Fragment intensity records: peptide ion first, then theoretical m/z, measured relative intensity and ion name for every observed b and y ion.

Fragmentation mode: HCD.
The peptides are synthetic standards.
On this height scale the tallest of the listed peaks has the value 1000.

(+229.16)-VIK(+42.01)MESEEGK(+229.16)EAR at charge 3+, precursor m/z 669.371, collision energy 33
(175.119, 380) y1
(246.156, 1000) y2
(306.718, 200) b3 2+
(329.239, 480) b1
(372.238, 40) b4 2+
(375.199, 50) y3
(395.243, 620) y5 2+
(436.759, 30) b5 2+
(442.323, 260) b2
(459.764, 450) y6 2+
(480.275, 20) b6 2+
(524.285, 40) y7 2+
(567.801, 770) y8 2+
(612.428, 390) b3
(632.323, 90) y9 2+
(697.843, 160) y10 2+
(732.457, 20) y4
(743.469, 190) b4
(782.896, 290) y11 2+
(789.478, 60) y5
(816.458, 120) b10 2+
(839.438, 510) y12 2+
(872.511, 270) b5
(880.979, 660) b11 2+
(916.497, 330) b12 2+
(918.521, 70) y6
(959.543, 40) b6
(1088.586, 100) b7
(1134.595, 40) y8
(1217.629, 80) b8
(1263.638, 40) y9
(1394.678, 30) y10

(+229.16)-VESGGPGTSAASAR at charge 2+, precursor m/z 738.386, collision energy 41
(175.119, 1000) y1
(246.156, 120) y2
(329.239, 690) b1
(333.188, 80) y3
(404.225, 120) y4
(458.281, 500) b2
(475.262, 120) y5
(545.313, 180) b3
(562.294, 140) y6
(602.335, 290) b4
(659.356, 800) b5
(663.342, 50) y7
(720.363, 70) y8
(813.430, 270) b7
(817.416, 190) y9
(874.438, 160) y10
(914.478, 210) b8
(931.459, 260) y11
(1001.510, 200) b9
(1018.491, 690) y12
(1072.547, 120) b10
(1143.584, 120) b11
(1147.534, 630) y13

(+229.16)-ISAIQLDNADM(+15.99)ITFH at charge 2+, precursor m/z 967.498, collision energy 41
(156.077, 1000) y1
(303.145, 210) y2
(343.254, 200) b1
(404.193, 100) y3
(430.286, 230) b2
(501.323, 520) b3
(614.407, 410) b4
(742.466, 430) b5
(855.550, 120) b6
(970.577, 180) b7
(1084.620, 70) b8
(1155.657, 40) b9
(1270.684, 110) b10

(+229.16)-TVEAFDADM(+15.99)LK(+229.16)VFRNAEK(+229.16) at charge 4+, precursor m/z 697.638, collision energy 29
(331.218, 182) b1
(376.276, 455) y1
(430.286, 182) b2
(505.318, 182) y2
(546.822, 91) y7 2+
(559.329, 364) b3
(570.676, 727) y10 3+
(576.355, 273) y3
(630.366, 545) b4
(632.697, 636) y12 3+
(690.398, 273) y4
(700.052, 91) b14 3+
(725.451, 91) y8 2+
(777.434, 182) b5
(781.993, 91) y9 2+
(819.779, 91) y17 3+
(892.461, 1000) b6
(1078.525, 636) b8
(1206.635, 91) b17 2+

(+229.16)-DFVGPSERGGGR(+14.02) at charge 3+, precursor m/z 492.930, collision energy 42
(189.135, 120) y1
(246.156, 10) y2
(258.654, 180) y5 2+
(303.178, 40) y3
(323.175, 40) y6 2+
(345.197, 530) b1
(360.199, 320) y4
(366.691, 10) y7 2+
(415.217, 70) y8 2+
(443.728, 160) y9 2+
(492.266, 780) b2
(493.262, 1000) y10 2+
(516.300, 10) y5
(559.296, 10) b8 2+
(566.797, 570) y11 2+
(591.334, 270) b3
(616.317, 20) b10 2+
(648.355, 480) b4
(829.427, 30) y8
(832.440, 30) b6
(886.449, 40) y9
(961.483, 20) b7
(985.517, 10) y10

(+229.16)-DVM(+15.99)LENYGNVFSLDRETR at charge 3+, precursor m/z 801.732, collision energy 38
(175.119, 350) y1
(276.167, 980) y2
(281.159, 1000) y4 2+
(338.672, 30) y5 2+
(345.197, 440) b1
(395.214, 30) y6 2+
(405.209, 130) y3
(438.730, 60) y7 2+
(444.266, 290) b2
(512.265, 50) y8 2+
(561.310, 160) y4
(561.799, 60) y9 2+
(591.301, 200) b3
(618.820, 40) y10 2+
(647.331, 60) y11 2+
(704.385, 100) b4
(728.863, 70) y12 2+
(785.884, 220) y13 2+
(789.421, 10) y6
(833.428, 80) b5
(850.405, 60) y14 2+
(876.453, 30) y7
(906.947, 80) y15 2+
(947.471, 100) b6
(1023.522, 40) y8
(1064.515, 30) b16 2+
(1110.534, 20) b7
(1281.598, 20) b9
(1293.655, 10) y11

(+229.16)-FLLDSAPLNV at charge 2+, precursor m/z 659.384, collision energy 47
(118.086, 30) y1
(232.129, 130) y2
(345.213, 10) y3
(377.239, 650) b1
(442.266, 20) y4
(490.323, 650) b2
(603.407, 280) b3
(718.434, 1000) b4
(805.466, 430) b5
(876.503, 140) b6

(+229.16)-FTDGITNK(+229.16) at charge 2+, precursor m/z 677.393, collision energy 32
(376.276, 240) y1
(377.239, 340) b1
(478.286, 130) b2
(490.319, 150) y2
(591.366, 290) y3
(593.313, 1000) b3
(650.335, 110) b4
(704.450, 50) y4
(761.472, 780) y5
(763.419, 160) b5
(864.466, 60) b6
(876.499, 110) y6
(977.547, 220) y7

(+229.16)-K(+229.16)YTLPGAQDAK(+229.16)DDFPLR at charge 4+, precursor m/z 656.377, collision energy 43
(175.119, 620) y1
(288.203, 30) y2
(294.218, 180) b1 2+
(375.749, 280) b2 2+
(385.256, 190) y3
(426.273, 880) b3 2+
(482.815, 300) b4 2+
(531.342, 20) b5 2+
(532.324, 1000) y4
(553.628, 10) y13 3+
(559.852, 180) b6 2+
(587.428, 100) b1
(595.371, 90) b7 2+
(595.840, 170) y8 2+
(621.043, 10) b11 3+
(647.351, 230) y5
(653.354, 30) y9 2+
(697.728, 110) b13 3+
(716.914, 60) b9 2+
(750.491, 60) b2
(752.901, 20) y11 2+
(762.378, 50) y6
(781.412, 30) y12 2+
(829.939, 100) y13 2+
(851.539, 120) b3
(964.623, 70) b4
(988.575, 10) b12 2+
(1018.536, 10) y16 2+
(1190.673, 20) y8

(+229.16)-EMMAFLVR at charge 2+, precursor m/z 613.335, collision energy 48
(175.119, 770) y1
(274.187, 80) y2
(359.213, 610) b1
(387.271, 50) y3
(490.253, 790) b2
(534.340, 40) y4
(605.377, 40) y5
(621.294, 1000) b3
(692.331, 750) b4
(736.417, 30) y6
(839.399, 120) b5
(867.458, 50) y7

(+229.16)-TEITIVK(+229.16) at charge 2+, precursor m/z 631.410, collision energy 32
(331.218, 500) b1
(376.276, 960) y1
(460.260, 1000) b2
(475.344, 700) y2
(573.345, 630) b3
(588.428, 370) y3
(674.392, 480) b4
(689.476, 790) y4
(787.476, 440) b5
(802.560, 400) y5
(886.545, 310) b6
(931.603, 250) y6

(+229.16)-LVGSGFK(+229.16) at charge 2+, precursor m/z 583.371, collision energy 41
(343.254, 1000) b1
(376.276, 460) y1
(442.323, 370) b2
(499.344, 240) b3
(523.344, 130) y2
(580.366, 240) y3
(586.376, 130) b4
(643.398, 190) b5
(667.398, 210) y4
(724.419, 630) y5
(790.466, 130) b6
(823.488, 510) y6

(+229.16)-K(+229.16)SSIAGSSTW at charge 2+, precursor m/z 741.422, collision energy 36
(205.097, 530) y1
(306.145, 410) y2
(473.310, 510) b5 2+
(501.821, 770) b6 2+
(545.337, 1000) b7 2+
(587.428, 300) b1
(588.853, 650) b8 2+
(639.377, 240) b9 2+
(674.460, 140) b2
(761.492, 380) b3
(874.576, 320) b4
(945.613, 380) b5
(1002.635, 300) b6
(1089.667, 230) b7
(1176.699, 160) b8
(1277.747, 50) b9

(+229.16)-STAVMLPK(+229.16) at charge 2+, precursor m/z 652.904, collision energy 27
(317.202, 190) b1
(376.276, 140) y1
(418.250, 120) b2
(473.328, 1000) y2
(489.287, 270) b3
(586.413, 200) y3
(588.355, 420) b4
(717.453, 360) y4
(719.396, 370) b5
(816.521, 120) y5
(832.480, 640) b6
(887.559, 100) y6
(988.606, 100) y7